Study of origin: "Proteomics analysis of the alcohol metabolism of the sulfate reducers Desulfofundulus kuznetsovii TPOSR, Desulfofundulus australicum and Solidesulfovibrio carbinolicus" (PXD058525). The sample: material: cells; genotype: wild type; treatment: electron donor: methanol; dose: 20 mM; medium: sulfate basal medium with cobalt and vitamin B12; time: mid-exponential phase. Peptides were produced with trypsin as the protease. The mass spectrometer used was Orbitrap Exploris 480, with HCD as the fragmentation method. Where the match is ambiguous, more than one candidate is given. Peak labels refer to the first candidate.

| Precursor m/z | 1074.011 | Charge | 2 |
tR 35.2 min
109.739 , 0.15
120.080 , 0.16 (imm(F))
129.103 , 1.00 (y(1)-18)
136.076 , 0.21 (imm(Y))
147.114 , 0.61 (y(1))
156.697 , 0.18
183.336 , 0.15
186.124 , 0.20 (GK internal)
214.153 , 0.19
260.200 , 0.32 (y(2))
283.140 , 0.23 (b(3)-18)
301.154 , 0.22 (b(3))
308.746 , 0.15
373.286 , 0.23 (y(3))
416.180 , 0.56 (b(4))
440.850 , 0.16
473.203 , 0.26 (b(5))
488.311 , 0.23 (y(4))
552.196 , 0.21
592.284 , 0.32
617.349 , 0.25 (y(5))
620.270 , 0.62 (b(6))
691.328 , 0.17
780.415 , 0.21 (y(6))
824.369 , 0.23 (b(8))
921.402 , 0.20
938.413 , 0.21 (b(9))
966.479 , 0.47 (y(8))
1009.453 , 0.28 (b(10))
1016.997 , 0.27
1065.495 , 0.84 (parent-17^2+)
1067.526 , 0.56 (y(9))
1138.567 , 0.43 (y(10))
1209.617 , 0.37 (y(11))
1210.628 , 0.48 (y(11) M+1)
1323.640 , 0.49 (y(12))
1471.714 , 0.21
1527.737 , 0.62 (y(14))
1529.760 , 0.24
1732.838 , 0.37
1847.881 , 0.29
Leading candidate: DGKDGFGFNAATGEYEDLIK
Probability: 99%
Lower-ranked matches: n/a
Elemental formula: C95H139N23O34 | Theoretical neutral mass: 2145.9855 Da | Matched intensity: 76% | Protein match: Chaperonin GroEL (groL, A0A4V0YRB5) | Measured neutral mass: 2146.007 Da